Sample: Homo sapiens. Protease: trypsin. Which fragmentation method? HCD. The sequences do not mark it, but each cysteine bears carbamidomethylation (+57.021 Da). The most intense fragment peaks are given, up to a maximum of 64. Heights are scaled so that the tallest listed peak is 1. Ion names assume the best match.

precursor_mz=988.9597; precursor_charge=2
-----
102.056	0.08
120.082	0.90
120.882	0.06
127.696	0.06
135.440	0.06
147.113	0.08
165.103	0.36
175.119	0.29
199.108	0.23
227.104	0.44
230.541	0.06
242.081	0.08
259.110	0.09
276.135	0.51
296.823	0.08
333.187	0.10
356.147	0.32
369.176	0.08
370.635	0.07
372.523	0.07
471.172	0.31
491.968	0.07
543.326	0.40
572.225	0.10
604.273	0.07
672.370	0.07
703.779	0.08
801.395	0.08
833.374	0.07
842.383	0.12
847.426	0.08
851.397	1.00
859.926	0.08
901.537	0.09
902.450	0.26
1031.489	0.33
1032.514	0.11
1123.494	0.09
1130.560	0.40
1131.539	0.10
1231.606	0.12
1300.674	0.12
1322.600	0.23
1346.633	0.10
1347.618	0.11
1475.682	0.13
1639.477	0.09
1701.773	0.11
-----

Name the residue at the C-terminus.
Arginine, R.

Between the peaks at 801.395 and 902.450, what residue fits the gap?
Peak-to-peak difference 101.055; matches threonine (T), residue mass 101.048.

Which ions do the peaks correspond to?
* 175.119 = y1+
* 333.187 = y3+
* 543.326 = y5+
* 672.370 = y6+
* 801.395 = y7+
* 902.450 = y8+
* 1031.489 = y9+
* 1130.560 = y10+
* 1231.606 = y11+
* 1346.633 = y12+
* 1475.682 = y13+
* 1701.773 = y15+
* 851.397 = y15++
* 276.135 = b2+
* 842.383 = y15-H2O++
* 259.110 = b2-NH3+
* 356.147 = int(PEE)
* 471.172 = int(PEEN[Deamidated])
* 102.056 = E immonium
* 120.082 = F immonium

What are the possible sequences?
FQPEEN[Deamidated]TVETEEPLSAR
Conf.: very strong

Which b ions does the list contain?
b2.

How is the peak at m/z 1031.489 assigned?
Peak m/z 1031.489 -> y9+: the last 9 residues (ETEEPLSAR), charge 1+.

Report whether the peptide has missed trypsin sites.
No missed sites.

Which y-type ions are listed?
y1, y3, y5, y6, y7, y8, y9, y10, y11, y12, y13 and y15.